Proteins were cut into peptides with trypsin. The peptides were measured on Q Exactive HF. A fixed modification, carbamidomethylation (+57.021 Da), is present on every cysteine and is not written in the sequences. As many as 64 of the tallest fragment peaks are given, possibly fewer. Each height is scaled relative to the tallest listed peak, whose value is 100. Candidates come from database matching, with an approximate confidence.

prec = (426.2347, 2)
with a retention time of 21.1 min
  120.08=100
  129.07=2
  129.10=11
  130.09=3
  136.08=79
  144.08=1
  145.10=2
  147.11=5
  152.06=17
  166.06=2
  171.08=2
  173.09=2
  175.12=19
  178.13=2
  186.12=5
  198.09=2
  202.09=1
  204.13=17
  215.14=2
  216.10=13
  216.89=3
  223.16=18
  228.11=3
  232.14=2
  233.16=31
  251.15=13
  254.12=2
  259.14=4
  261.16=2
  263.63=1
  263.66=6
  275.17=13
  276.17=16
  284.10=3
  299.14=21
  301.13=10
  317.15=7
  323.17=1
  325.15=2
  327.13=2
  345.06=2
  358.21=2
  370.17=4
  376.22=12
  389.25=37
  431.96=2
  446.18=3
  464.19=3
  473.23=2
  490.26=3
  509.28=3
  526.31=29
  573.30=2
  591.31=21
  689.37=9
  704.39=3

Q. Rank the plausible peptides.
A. FITNTAGK - 0.99

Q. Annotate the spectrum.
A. 147.11 -> y1, 204.13 -> y2, 275.17 -> y3, 376.22 -> y4, 490.26 -> y5, 591.31 -> y6, 704.39 -> y7, 261.16 -> b2, 129.10 -> y1-H2O, 130.09 -> y1-NH3, 186.12 -> y2-H2O, 358.21 -> y4-H2O, 473.23 -> y5-NH3, 573.30 -> y6-H2O, 233.16 -> a2, 299.14 -> int. TNT-H2O, 317.15 -> int. TNT, 120.08 -> imm F

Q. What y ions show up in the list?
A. y1, y2, y3, y4, y5, y6 and y7.

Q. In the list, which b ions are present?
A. b2.

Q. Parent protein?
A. DNA-directed RNA polymerase subunit beta' (rpoC, B4EYU8, Proteus mirabilis), residues 965 to 972.